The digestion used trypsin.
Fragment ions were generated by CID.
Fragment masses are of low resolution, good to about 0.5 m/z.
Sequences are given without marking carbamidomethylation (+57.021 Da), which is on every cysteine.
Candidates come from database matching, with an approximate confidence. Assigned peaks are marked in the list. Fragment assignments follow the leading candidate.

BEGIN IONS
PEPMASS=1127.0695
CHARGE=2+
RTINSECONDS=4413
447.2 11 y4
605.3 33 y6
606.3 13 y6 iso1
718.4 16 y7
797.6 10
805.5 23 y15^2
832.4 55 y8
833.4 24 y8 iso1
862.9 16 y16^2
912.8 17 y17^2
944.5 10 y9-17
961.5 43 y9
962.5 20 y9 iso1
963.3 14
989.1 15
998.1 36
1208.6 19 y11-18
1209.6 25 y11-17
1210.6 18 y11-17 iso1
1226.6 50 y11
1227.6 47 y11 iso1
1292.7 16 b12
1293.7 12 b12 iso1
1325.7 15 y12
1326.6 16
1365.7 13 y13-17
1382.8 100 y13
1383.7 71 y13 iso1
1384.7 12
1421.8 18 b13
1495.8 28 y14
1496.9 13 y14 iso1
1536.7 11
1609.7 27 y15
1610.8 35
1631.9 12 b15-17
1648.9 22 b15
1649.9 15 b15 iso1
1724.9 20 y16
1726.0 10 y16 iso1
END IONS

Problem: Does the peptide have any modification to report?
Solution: Modifications to report: none.

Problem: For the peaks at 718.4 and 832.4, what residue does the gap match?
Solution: Gap of 114.0 observed, consistent with residue mass 114.0 for asparagine (N).

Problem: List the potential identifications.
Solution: LQSTVDNLGVQHENISAANSR (99%)